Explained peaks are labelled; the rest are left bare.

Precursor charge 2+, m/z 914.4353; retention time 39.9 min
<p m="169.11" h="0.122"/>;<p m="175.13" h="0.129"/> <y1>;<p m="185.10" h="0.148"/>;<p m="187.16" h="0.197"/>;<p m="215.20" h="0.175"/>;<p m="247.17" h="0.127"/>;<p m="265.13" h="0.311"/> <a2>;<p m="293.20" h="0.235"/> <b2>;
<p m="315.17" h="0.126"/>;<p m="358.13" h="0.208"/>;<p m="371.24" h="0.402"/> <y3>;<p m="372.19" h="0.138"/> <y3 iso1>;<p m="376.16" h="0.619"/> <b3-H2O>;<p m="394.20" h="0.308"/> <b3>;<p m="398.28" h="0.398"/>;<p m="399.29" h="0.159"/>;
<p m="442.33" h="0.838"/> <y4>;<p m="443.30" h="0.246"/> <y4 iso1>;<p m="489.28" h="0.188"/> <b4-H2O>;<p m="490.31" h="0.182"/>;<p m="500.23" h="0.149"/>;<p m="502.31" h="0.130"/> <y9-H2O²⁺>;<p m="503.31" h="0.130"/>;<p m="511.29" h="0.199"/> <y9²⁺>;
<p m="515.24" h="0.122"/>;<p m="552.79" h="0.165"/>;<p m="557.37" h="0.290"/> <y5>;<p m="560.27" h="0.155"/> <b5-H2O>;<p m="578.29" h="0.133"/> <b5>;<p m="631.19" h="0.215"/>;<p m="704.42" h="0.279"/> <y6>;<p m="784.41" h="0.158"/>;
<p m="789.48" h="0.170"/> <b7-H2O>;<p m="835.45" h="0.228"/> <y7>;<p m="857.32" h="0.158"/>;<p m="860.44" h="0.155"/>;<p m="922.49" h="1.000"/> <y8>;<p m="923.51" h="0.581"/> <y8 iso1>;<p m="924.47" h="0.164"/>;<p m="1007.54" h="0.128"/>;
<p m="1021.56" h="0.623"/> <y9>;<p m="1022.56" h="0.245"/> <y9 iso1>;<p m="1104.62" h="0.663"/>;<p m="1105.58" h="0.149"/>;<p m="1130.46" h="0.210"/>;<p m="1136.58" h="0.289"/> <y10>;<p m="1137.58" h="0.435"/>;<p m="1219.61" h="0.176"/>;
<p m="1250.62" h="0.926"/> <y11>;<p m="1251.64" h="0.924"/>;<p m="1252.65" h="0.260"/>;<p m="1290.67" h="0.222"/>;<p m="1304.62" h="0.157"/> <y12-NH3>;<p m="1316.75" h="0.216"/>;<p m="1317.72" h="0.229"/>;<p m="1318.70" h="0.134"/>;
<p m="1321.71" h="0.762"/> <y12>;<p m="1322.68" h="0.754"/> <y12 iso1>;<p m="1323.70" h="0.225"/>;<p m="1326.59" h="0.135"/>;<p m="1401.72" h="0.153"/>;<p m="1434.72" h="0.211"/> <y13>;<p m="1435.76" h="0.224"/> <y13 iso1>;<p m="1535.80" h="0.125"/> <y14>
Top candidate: EYTLANDVSMFDAPVR
ID confidence: high
PTMs: none
Molecular formula: C80H122N20O27S
Calculated mass: 1826.8509 Da
Cleavages seen: 13 of 15
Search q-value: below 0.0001
Protein: Lipolytic protein G-D-S-L family (Nmar_0126, A9A1Q5)
Species: Nitrosopumilus maritimus
Observed mass: 1826.856 Da

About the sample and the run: Sample source (organism): Nitrosopumilus maritimus SCM1. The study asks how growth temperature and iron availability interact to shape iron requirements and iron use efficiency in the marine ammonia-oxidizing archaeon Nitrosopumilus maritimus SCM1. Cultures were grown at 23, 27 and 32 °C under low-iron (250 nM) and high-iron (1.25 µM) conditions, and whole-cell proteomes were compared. Mid-exponential cells; proteins extracted by modified bead-beating method, trypsin digested; LC-MS/MS on Dionex nanoLC coupled to Thermo Orbitrap Fusion. Recorded for this sample: strain: SCM1; material: whole cells; medium: trace metal clean medium with 1 mM ammonia. Protein cleavage by trypsin. Instrument = Orbitrap Fusion. Fragments were measured at unit resolution, so match them within 0.5 m/z.